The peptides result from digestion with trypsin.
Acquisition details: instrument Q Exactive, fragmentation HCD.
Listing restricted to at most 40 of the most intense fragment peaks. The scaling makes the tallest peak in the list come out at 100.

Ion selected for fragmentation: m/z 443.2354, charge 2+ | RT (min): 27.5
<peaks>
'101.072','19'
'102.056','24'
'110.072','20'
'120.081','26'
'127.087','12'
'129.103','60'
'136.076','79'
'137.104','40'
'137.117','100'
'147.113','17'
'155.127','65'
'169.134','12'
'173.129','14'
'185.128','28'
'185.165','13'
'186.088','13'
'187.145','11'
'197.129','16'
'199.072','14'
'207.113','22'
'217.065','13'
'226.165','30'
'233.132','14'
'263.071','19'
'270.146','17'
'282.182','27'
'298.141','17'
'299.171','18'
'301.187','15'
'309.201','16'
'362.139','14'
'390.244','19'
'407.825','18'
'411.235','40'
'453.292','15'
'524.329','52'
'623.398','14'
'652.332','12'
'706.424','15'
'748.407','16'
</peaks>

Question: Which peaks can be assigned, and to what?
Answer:
137.117 → y1-H2O
155.127 → y1
199.072 → b2-CH4SO
226.165 → y2
263.071 → b2
298.141 → b3-CH4SO
299.171 → int(ANL)
362.139 → b3
411.235 → precursor-CH4SO 2+
453.292 → y4
524.329 → y5
623.398 → y6

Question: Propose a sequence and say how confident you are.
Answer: M(ox)DVANLAK(+8), 99%